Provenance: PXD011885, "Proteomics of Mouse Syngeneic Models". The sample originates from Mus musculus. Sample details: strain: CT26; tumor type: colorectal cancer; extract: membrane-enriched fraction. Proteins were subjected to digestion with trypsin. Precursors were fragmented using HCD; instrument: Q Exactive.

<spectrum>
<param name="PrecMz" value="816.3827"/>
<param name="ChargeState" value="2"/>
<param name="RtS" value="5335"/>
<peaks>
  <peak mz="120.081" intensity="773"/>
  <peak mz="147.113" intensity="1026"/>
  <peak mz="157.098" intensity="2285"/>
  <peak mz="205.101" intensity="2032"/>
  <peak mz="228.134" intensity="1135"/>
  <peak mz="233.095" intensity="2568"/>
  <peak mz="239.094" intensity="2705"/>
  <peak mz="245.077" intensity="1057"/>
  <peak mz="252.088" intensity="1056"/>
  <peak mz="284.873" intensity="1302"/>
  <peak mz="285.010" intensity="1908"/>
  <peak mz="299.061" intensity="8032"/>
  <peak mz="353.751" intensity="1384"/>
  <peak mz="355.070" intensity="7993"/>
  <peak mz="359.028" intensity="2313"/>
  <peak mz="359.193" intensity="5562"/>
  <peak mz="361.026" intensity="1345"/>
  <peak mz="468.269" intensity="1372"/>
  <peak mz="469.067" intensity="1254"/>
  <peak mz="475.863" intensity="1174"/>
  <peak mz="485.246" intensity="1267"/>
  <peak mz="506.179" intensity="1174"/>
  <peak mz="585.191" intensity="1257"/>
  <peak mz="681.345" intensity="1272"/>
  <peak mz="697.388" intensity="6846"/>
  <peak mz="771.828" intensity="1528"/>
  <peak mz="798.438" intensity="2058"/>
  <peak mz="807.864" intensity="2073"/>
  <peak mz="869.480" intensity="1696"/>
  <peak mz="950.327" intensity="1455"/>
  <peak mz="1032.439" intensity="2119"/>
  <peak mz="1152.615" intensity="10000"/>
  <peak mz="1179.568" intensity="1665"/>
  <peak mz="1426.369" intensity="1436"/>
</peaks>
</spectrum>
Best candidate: TMSC[+57.0215]PWATPQLPDK
Chance of being right: 99%
Competing matches: none
Modifications: carbamidomethylation on C4 | Monoisotopic mass: 1630.7483 Da | Termini: one end was not made by the enzyme
Peak labels: [(147.113, "y1"), (205.101, "a2"), (233.095, "b2"), (359.193, "y3"), (697.388, "y6"), (798.438, "y7"), (807.864, "parent-NH3^2"), (869.480, "y8"), (1032.439, "b9"), (1152.615, "y10")]